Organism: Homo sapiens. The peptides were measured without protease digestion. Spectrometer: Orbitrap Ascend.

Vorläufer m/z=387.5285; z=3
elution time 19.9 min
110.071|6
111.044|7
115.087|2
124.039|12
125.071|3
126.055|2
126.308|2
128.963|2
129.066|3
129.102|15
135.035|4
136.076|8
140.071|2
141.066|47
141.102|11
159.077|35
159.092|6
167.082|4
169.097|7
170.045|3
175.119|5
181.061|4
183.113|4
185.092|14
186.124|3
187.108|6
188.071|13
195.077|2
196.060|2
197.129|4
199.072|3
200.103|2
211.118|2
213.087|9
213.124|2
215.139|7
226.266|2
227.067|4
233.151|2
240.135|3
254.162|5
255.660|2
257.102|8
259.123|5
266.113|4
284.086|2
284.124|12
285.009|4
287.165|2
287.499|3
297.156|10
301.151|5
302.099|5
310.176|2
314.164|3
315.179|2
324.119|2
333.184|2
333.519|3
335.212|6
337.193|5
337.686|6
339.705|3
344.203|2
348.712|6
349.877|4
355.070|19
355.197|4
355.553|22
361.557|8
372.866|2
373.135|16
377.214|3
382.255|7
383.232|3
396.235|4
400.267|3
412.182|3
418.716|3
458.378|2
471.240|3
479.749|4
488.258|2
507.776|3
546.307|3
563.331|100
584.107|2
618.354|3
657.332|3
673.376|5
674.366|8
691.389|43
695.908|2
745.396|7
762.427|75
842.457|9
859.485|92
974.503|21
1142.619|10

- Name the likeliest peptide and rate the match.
    GEDPAQPRKY 0.99

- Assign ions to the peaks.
  310.176 y2 +KY | 563.331 y4 +PR | 691.389 y5 +Q | 762.427 y6 +A | 859.485 y7 +P | 287.165 y7 3+ | 974.503 y8 +D | 302.099 b3 +GED | 546.307 y4-NH3 | 674.366 y5-NH3 | 337.686 y5-NH3 2+ | 745.396 y6-NH3 | 842.457 y7-NH3 | 284.086 b3-H2O | 159.077 a2 | 141.102 PA-CO internal | 169.097 PA internal | 185.092 DP-CO internal | 200.103 AQ internal | 213.087 DP internal | 254.162 PR internal | 284.124 DPA internal | 297.156 PAQ internal | 382.255 PRK internal | 412.182 DPAQ internal | 136.076 Y immonium